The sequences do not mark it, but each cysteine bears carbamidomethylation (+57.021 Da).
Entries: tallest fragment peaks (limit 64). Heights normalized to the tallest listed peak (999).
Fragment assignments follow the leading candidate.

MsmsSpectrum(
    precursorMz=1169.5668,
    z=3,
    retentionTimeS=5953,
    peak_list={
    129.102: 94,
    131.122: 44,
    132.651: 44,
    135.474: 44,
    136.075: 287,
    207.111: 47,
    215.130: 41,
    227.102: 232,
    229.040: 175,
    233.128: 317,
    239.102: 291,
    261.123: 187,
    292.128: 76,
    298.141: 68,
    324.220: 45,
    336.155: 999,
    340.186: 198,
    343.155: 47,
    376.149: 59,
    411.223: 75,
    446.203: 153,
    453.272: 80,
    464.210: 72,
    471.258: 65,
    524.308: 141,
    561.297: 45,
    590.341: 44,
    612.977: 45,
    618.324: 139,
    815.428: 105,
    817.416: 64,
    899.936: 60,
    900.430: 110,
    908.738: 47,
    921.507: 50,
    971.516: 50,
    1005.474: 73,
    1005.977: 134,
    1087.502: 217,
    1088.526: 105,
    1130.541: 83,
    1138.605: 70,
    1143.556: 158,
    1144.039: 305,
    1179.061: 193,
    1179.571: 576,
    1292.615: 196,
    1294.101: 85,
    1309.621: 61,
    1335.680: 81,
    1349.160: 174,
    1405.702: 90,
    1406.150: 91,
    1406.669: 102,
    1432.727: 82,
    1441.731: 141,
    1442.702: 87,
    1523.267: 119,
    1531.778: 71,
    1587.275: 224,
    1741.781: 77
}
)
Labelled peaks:
136.075,immonium Y
239.102,y2
298.141,APE internal
336.155,y3
340.186,PEI internal
376.149,PDY internal
411.223,IAPE internal
446.203,y4-18
453.272,PEII internal
464.210,y4
471.258,b4
524.308,PEIIA internal
618.324,b5
1005.474,b18^2
1005.977,b18^2 isotope
1143.556,b20^2
1179.061,b21^2
Leading candidate: KENVFPGTTTRTFCGTPDYIAPEIIAYQPYG (highly likely)
Modifications: only the fixed ones
Molecular formula: C160H236N38O49S
Theoretical neutral mass: 3505.6864 Da
Error: -2.2 ppm
Backbone bonds with an ion: 8 of 30
Organism: Homo sapiens
Precursor neutral mass: 3505.679 Da

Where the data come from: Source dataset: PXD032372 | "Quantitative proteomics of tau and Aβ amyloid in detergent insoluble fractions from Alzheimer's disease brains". Species sampled: Homo sapiens. The sample: material: frontal cortex; clinical group: Alzheimer's disease. The digesting enzyme was Lys-N. Instrument used: Orbitrap Eclipse. Fragmentation used: HCD.